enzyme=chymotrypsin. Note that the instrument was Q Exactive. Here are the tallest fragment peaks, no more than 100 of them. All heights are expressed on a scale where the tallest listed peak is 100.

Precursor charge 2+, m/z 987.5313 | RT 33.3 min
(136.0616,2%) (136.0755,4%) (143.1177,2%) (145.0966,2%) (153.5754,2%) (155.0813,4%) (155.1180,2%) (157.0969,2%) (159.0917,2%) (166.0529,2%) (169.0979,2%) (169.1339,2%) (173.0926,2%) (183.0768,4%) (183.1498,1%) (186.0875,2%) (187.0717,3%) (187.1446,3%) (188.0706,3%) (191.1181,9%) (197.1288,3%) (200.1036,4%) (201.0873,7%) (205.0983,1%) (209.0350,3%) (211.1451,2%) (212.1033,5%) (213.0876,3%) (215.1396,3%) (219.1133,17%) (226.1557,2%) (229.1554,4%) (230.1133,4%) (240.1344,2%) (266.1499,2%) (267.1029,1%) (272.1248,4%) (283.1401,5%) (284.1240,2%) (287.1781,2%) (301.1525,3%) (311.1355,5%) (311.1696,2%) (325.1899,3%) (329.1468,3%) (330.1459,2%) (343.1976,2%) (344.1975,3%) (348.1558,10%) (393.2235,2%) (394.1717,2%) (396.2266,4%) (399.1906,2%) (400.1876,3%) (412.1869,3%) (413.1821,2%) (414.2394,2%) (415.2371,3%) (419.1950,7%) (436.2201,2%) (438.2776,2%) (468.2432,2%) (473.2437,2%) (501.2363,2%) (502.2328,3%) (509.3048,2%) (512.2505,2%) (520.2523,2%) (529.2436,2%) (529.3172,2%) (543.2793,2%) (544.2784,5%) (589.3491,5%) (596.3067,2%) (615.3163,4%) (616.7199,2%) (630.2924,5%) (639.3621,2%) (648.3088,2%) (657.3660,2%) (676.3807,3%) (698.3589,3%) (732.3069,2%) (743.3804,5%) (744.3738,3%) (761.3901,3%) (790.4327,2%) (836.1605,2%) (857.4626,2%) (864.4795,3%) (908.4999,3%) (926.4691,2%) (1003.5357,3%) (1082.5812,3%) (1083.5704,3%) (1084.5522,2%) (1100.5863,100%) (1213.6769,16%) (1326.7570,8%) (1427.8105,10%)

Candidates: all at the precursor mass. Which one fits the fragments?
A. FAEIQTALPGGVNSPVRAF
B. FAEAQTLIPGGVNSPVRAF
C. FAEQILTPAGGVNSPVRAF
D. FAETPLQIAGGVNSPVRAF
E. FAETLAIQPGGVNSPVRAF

Option: B; peptide: FAEAQTLIPGGVNSPVRAF.

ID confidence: very strong
Peaks accounted for:
155.0813 internal PG
157.0969 internal GV
169.1339 internal PV-CO
173.0926 internal AE-CO
183.0768 internal AE-H2O
183.1498 internal IP-CO
187.1446 internal TL-CO
191.1181 a2
197.1288 internal PV
200.1036 internal AQ
201.0873 internal AE
211.1451 internal IP
212.1033 internal PGG
215.1396 internal TL
219.1133 b2
230.1133 internal QT
272.1248 internal AEA
283.1401 internal AQT-H2O
301.1525 internal AQT
311.1355 internal EAQ-H2O
325.1899 internal IPGG
329.1468 internal EAQ
330.1459 b3-H2O
343.1976 internal QTL
348.1558 b3
393.2235 y3
400.1876 internal AEAQ
414.2394 internal AQTL
419.1950 b4
512.2505 internal PGGVNS
529.2436 b5-H2O
589.3491 y5
630.2924 b6-H2O
648.3088 b6
676.3807 y6
743.3804 b7-H2O
761.3901 b7
790.4327 y7
1003.5357 y10
1082.5812 y11-H2O
1083.5704 y11-NH3
1100.5863 y11
1213.6769 y12
1326.7570 y13
1427.8105 y14